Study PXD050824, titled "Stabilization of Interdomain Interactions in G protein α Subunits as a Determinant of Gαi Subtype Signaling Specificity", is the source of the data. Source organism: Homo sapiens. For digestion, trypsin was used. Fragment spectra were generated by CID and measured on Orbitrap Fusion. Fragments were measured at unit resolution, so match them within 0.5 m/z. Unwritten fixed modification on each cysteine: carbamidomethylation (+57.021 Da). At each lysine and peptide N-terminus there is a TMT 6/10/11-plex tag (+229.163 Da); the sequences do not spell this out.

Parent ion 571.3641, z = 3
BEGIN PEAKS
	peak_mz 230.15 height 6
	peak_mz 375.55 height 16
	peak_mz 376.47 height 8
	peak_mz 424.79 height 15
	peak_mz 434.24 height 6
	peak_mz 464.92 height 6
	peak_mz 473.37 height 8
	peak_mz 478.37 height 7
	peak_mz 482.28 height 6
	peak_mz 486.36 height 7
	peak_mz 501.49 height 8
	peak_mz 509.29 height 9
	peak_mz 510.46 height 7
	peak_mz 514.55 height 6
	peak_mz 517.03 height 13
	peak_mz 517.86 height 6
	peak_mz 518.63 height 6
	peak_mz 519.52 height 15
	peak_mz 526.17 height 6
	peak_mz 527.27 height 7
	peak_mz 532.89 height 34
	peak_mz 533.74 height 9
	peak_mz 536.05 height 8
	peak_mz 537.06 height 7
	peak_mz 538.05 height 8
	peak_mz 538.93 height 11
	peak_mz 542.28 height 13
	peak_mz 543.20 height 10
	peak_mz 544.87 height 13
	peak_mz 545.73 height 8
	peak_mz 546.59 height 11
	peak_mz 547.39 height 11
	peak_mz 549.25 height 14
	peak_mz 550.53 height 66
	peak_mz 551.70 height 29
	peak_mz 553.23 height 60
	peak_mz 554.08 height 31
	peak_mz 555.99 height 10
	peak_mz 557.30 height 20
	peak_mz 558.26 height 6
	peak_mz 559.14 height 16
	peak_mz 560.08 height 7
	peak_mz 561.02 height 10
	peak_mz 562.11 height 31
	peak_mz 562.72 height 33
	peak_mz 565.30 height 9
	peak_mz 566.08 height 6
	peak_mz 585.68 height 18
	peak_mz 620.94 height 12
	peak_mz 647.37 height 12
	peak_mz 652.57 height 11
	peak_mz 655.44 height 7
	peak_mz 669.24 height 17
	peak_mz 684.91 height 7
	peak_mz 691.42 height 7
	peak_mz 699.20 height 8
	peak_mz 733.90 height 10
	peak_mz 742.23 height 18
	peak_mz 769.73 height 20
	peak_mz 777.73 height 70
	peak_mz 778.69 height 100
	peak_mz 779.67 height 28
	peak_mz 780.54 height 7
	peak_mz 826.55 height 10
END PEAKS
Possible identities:
1. NQAHSVLKK (0.90)
Calculated mass: 1711.0713 Da | Intensity explained: 9% | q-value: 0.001 | Source protein: PHD finger protein 3 (PHF3, Q92576) | Location: 570-578 | Protein's organism: Homo sapiens
Peak annotations:
b6-H2O^2 424.79
y4^2 473.37
y5^2 517.03
y6^2 585.68
y7^2 620.94
b8^2 669.24
y8^2 684.91